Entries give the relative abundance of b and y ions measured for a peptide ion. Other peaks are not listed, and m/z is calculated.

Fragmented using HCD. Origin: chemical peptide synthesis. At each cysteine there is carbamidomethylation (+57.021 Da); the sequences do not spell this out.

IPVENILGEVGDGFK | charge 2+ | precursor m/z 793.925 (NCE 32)
147.113 140 y1
211.144 450 b2
294.181 60 y2
310.213 140 b3
351.203 400 y3
439.255 160 b4
466.230 80 y4
523.251 330 y5
553.298 529 b5
622.320 290 y6
666.382 300 b6
737.383 809 y14++
751.362 100 y7
779.466 60 b7
808.384 919 y8
836.488 20 b8
921.468 999 y9
965.530 60 b9
1034.552 240 y10
1064.599 30 b10
1148.595 360 y11
1236.647 20 b12
1277.637 549 y12
1293.668 20 b13
1376.706 280 y13
1473.758 90 y14

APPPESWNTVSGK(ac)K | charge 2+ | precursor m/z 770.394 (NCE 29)
147.113 40 y1
169.097 290 b2
266.150 50 b3
317.218 30 y2
374.240 30 y3
461.272 60 y4
637.822 120 y11++
661.388 10 y6
686.349 999 y12++
734.875 539 y13++
775.431 30 y7
961.510 40 y8
1048.542 60 y9
1177.585 30 y10
1274.638 250 y11
1371.690 689 y12

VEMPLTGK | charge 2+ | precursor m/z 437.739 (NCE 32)
147.113 60 y1
204.134 130 y2
229.118 789 b2
258.163 70 y5++
305.182 649 y3
418.266 120 y4
515.319 999 y5
646.359 629 y6
775.402 270 y7

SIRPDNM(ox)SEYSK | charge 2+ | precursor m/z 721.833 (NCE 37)
147.113 579 y1
201.123 90 b2
234.145 999 y2
342.177 50 b6++
357.224 480 b3
397.208 400 y3
415.695 220 b7++
459.211 90 b8++
526.251 80 y4
569.304 619 b5
613.283 80 y5
683.347 320 b6
830.383 110 b7
917.415 150 b8
1046.457 400 b9
1086.441 50 y9
1209.521 100 b10
1296.552 40 b11

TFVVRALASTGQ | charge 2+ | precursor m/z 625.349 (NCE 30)
147.076 999 y1
204.098 440 y2
249.123 260 b2
305.146 140 y3
348.192 80 b3
392.178 100 y4
429.763 20 b8++
463.215 90 y5
501.291 10 y10++
576.299 10 y6
603.361 60 b5
674.398 40 b6
787.482 260 b7
803.437 80 y8
858.520 340 b8
902.505 150 y9
945.552 180 b9
1001.574 220 y10
1046.599 220 b10
1103.621 240 b11

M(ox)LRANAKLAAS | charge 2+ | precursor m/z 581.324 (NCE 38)
106.050 100 y1
177.087 270 y2
248.124 60 y3
261.127 50 b2
301.658 50 b5++
337.176 40 b6++
361.208 80 y4
401.224 180 b7++
457.766 599 b8++
488.265 30 b4
489.303 30 y5
493.284 410 b9++
528.803 90 b10++
602.308 280 b5
673.345 999 b6
801.440 509 b7
901.521 20 y9
914.524 100 b8
985.561 30 b9

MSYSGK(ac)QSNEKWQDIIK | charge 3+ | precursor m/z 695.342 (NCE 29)
147.113 150 y1
219.080 280 b2
260.197 170 y2
373.281 110 y3
382.143 40 b3
469.175 30 b4
488.308 60 y4
616.366 50 y5
630.833 70 y10++
694.862 100 y11++
779.915 110 y12++
802.446 130 y6
808.426 500 y13++
851.942 999 y14++
856.373 20 b14++
930.541 90 y7
933.473 529 y15++
976.989 589 y16++
1059.583 40 y8
1173.626 40 y9
1260.658 100 y10
1388.717 50 y11

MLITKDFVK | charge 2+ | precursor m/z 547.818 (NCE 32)
147.113 270 y1
245.132 789 b2
246.181 60 y2
358.216 70 b3
369.213 60 y6++
393.250 150 y3
425.755 340 y7++
459.264 40 b4
482.297 260 y8++
508.277 170 y4
636.372 220 y5
702.385 70 b6
737.419 899 y6
849.454 60 b7
850.503 999 y7
948.522 40 b8
963.587 230 y8

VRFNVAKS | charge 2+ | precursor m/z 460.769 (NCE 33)
106.050 20 y1
234.145 190 y2
256.177 50 b2
259.148 30 b4++
305.182 30 y3
308.682 20 b5++
403.245 10 b3
517.288 470 b4
518.293 120 y5
616.357 609 b5
687.394 999 b6
815.489 40 b7

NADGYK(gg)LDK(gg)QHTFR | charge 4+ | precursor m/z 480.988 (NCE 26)
175.119 30 y1
186.087 190 b2
280.651 30 y4++
301.114 30 b3
322.187 40 y2
344.680 10 y5++
349.177 30 y7+++
358.136 20 b4
382.172 10 b6++
386.872 100 y8+++
423.235 90 y3
465.749 220 y6++
467.585 160 y9+++
521.199 30 b5
521.939 230 y10+++
523.262 609 y7++
540.946 500 y11+++
560.294 250 y4
579.289 999 y12+++
579.804 919 y8++
582.945 30 b13+++
602.968 509 y13+++
688.353 30 y5
700.873 200 y9++
763.337 10 b6
782.405 30 y10++
810.916 50 y11++
868.429 20 y12++

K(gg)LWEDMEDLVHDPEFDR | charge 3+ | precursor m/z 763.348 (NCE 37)
175.119 150 y1
290.146 20 y2
356.229 70 b2
437.214 60 y3
458.201 80 y7++
542.309 50 b3
566.257 10 y4
621.791 10 y10++
663.310 999 y5
671.351 20 b4
778.337 110 y6
809.346 20 y13++
873.867 20 y14++
915.396 190 y7
917.419 20 b6
966.907 30 y15++
1014.464 90 y8
1127.548 50 y9
1161.488 10 b8
1242.575 50 y10
1371.618 30 y11

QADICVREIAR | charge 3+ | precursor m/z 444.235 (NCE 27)
175.119 40 y1
322.696 80 y5++
372.230 180 y6++
452.245 999 y7++
488.283 40 y4
508.787 340 y8++
566.301 599 y9++
601.819 180 y10++

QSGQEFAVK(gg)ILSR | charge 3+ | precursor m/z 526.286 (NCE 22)
175.119 110 y1
188.121 20 y3++
216.098 70 b2
244.663 40 y4++
262.151 400 y2
273.119 40 b3
365.732 999 y5++
375.235 539 y3
415.266 579 y6++
450.785 300 y7++
488.319 699 y4
524.319 240 y8++
530.221 100 b5
545.270 60 b9++
588.840 220 y9++
652.870 40 y10++
677.289 130 b6
681.380 250 y11++
724.896 200 y12++
730.457 400 y5
748.326 210 b7
829.525 140 y6
847.394 150 b8
900.562 80 y7